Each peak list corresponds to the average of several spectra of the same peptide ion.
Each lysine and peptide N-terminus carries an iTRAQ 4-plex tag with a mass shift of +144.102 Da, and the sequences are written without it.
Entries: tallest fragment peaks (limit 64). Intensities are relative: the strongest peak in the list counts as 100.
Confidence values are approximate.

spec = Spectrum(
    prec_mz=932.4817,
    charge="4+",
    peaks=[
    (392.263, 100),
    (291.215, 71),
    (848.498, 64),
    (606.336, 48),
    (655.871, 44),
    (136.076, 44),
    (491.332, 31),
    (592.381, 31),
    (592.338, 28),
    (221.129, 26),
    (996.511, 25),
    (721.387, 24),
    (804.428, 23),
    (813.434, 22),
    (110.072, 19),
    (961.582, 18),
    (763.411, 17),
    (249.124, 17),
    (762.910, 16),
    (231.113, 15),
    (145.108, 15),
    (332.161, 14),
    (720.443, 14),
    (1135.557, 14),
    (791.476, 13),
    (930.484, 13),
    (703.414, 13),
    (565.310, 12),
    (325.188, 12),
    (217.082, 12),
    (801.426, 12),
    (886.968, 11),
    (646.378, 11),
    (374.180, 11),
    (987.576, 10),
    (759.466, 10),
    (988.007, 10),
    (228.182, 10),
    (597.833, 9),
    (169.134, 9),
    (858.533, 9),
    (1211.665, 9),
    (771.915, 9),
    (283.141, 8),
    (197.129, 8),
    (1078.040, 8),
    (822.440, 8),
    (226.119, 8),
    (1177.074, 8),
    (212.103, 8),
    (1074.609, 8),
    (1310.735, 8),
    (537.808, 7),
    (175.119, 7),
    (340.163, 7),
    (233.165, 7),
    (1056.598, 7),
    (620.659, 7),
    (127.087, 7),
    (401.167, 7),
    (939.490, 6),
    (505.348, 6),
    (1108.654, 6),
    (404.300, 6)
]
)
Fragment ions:
110.07 → immonium H
136.08 → immonium Y
145.11 → cleaved tag
217.08 → int ES
221.13 → int TF-CO
231.11 → int VM
249.12 → int TF
291.22 → y1
332.16 → int VMT
374.18 → b2
392.26 → y2
491.33 → y3
537.81 → b7^2
592.38 → y4
606.34 → b8^2
646.38 → b3
655.87 → b9^2
703.41 → y5-NH3
720.44 → y5
721.39 → b10^2
759.47 → b4
762.91 → b11-H2O^2
763.41 → b11-H2O^2 M+1
771.92 → b11^2
791.48 → y6
813.43 → b12-H2O^2
822.44 → b12^2
848.50 → y7
858.53 → b5
886.97 → b13-H2O^2
930.48 → b14-H2O^2
939.49 → b14^2
961.58 → y8
987.58 → b6
988.01 → b15-NH3^2
996.51 → b15^2
1056.60 → b7-H2O
1074.61 → b7
1078.04 → b16^2
1108.65 → y9
1135.56 → b17^2
1177.07 → b18-H2O^2
1211.67 → b8
1310.74 → b9
Putative IDs: {"NDKIVESHVMTTFSNYDTFTFLGAQTVTK": "secure, 99%"}
Mods: only the fixed ones
Elemental formula: C159[13C]9H260N39[15N]3O51S
Monoisotopic mass: 3725.8976 Da
Cleavages seen: 24 of 28
Stretches of unproven order: N1-D2, F13-S14, T18-T20

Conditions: Sample origin: Plasmodium falciparum. Fragmentation mode: HCD.